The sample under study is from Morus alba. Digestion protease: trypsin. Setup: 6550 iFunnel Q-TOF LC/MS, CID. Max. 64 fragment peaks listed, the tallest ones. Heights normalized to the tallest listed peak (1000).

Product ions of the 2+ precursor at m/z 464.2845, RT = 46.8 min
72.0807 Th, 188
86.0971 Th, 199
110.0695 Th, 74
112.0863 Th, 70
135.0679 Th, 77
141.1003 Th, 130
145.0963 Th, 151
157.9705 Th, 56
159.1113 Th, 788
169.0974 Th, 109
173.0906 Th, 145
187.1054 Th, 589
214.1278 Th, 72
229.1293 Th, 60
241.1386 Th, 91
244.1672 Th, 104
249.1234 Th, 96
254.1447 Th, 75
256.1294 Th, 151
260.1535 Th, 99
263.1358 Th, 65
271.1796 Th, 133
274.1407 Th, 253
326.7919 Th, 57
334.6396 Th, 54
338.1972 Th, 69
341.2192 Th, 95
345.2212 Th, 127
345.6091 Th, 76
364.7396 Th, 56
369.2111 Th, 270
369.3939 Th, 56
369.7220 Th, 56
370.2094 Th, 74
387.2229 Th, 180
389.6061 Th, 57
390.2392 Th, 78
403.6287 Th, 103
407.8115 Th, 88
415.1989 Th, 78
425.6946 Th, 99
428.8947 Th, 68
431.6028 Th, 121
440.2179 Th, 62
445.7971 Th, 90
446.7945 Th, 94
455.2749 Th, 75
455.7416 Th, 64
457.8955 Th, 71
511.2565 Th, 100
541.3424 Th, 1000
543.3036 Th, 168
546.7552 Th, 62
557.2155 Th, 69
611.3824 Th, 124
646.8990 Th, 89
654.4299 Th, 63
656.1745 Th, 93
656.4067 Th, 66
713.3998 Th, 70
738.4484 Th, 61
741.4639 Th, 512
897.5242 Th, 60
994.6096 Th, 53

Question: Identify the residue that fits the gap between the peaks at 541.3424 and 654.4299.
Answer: The spacing of 113.0875 matches leucine or isoleucine (L/I), whose residue mass is 113.0841.

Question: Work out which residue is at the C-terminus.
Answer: R = arginine.

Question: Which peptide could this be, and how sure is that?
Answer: SVSIPVVAR
How sure: almost certain, 98%

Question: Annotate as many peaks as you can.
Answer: 345.22 = y3; 541.34 = y5; 271.18 = y5++; 654.43 = y6; 741.46 = y7; 187.11 = b2; 274.14 = b3; 387.22 = b4; 229.13 = y2-NH3; 169.10 = b2-H2O; 256.13 = b3-H2O; 369.21 = b4-H2O; 159.11 = a2; 455.27 = precursor-H2O++; 72.08 = immonium V; 86.10 = immonium L/I; 112.09 = immonium R-NH3

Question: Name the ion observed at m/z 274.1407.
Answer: For m/z 274.1407, the assignment is b3: the first 3 residues (SVS), charge 1+.

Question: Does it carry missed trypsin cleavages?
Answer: None.

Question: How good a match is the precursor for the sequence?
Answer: The error is -0.5 ppm, given a calculated m/z of 464.2847.

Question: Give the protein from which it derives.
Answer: Putative pyridoxal biosynthesis protein (L484_026191, W9R6F5, Morus notabilis), residues 86 to 94.